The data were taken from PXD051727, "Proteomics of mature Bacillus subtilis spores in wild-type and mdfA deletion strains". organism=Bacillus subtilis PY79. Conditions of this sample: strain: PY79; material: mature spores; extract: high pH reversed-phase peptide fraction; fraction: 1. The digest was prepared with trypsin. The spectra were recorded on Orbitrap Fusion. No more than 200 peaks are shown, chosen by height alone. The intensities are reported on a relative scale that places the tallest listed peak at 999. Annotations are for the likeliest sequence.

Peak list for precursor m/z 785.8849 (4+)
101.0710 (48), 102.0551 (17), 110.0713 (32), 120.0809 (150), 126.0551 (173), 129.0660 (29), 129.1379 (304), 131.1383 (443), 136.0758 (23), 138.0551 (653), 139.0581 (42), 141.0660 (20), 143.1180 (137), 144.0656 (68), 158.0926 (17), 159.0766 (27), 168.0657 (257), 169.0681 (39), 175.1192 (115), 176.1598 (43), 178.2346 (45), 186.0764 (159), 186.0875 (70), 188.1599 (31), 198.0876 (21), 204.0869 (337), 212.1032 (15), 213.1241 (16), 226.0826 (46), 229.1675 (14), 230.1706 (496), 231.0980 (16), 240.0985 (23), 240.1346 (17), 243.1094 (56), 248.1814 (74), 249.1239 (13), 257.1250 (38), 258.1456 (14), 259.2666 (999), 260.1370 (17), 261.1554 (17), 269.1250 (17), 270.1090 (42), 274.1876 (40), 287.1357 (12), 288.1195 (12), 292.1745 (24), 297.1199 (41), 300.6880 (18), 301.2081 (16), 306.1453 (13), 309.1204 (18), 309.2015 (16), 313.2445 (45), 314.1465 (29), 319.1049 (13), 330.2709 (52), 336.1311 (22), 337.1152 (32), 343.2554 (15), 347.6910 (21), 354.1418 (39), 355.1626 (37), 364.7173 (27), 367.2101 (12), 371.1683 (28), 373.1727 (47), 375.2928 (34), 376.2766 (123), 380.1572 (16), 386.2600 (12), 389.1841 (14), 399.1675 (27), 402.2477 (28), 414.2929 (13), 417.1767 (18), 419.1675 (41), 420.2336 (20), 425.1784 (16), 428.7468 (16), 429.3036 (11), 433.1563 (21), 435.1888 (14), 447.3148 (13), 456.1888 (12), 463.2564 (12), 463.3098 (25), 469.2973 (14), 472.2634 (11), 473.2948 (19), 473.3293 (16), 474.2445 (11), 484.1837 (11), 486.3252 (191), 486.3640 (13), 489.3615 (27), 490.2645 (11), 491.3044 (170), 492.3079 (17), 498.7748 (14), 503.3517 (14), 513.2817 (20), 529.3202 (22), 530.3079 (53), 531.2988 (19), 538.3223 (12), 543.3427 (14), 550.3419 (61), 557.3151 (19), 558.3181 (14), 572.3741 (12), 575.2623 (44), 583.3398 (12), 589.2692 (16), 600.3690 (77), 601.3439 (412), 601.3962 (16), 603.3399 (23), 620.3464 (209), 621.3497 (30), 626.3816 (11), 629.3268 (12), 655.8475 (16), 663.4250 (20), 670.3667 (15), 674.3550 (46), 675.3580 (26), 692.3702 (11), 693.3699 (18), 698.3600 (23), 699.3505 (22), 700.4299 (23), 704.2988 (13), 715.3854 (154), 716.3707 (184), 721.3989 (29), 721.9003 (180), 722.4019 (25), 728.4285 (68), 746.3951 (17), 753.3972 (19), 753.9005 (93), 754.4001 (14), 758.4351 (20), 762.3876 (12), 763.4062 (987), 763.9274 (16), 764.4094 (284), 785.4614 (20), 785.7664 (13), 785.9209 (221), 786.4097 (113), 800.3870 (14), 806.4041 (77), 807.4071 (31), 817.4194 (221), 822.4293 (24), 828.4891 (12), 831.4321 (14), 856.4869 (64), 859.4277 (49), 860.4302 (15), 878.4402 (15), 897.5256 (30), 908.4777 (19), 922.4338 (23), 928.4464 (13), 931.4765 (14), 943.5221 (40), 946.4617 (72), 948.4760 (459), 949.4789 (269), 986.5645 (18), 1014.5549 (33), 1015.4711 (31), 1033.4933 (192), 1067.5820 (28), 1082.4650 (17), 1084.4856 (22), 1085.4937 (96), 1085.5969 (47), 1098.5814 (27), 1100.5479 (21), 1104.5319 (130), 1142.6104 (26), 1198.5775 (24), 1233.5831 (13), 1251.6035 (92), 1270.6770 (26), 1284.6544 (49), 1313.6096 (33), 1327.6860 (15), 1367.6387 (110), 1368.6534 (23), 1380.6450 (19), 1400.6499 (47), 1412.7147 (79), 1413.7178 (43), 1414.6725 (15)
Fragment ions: {"101.07": "immonium Q", "102.06": "immonium E", "120.08": "immonium F", "129.14": "tag reporter", "131.14": "tag reporter", "158.09": "y1-NH3", "175.12": "y1", "230.17": "whole tag", "243.11": "internal-GQG", "257.13": "internal-AGQ", "269.13": "internal-QSA-H2O", "270.11": "internal-GTE-H2O", "274.19": "y2", "287.14": "internal-QSA", "288.12": "internal-GTE", "292.17": "b3-NH3(2+)", "300.69": "b3(2+)", "306.15": "internal-FGT", "314.15": "internal-QGQ", "330.27": "a1", "364.72": "b4(2+)", "371.17": "internal-QNQ", "402.25": "y3", "420.23": "b5-NH3(2+)", "428.75": "b5(2+)", "433.16": "internal-SETD", "435.19": "internal-FGTE", "463.26": "b6-H2O(2+)", "469.30": "b2-NH3", "472.26": "b6(2+)", "486.33": "b2", "498.77": "b7-H2O(2+)", "513.28": "y4-NH3", "530.31": "y4", "572.37": "a3", "583.34": "b3-NH3", "600.37": "b3", "601.34": "y5", "698.36": "y6-H2O", "699.35": "y6-NH3", "700.43": "a4", "716.37": "y6", "728.43": "b4", "800.39": "y7-NH3", "817.42": "y7", "828.49": "a5", "856.49": "b5", "928.45": "y8-H2O", "943.52": "b6", "946.46": "y8", "986.56": "a7", "1014.55": "b7", "1033.49": "y9", "1067.58": "b8-H2O", "1085.60": "b8", "1104.53": "y10", "1142.61": "b9", "1233.58": "y11-H2O", "1251.60": "y11", "1270.68": "b10", "1327.69": "b11", "1380.65": "y12"}
First choice: K(+229.16)QNQQSAAGQGQFGTEFASETDAQQVR (confidence 0.98)
PTMs: a TMT 6/10/11-plex tag on K1; Molecular formula: C128[13C]4H207N40[15N]O48; Error: -0.5 ppm; Bond coverage: 22 of 26; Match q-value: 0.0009; Protein match: Small, acid-soluble spore protein gamma-type (P84585); Neutral mass: 3139.510 Da; Residues whose order the peaks leave open: K1-Q2, Q12-T15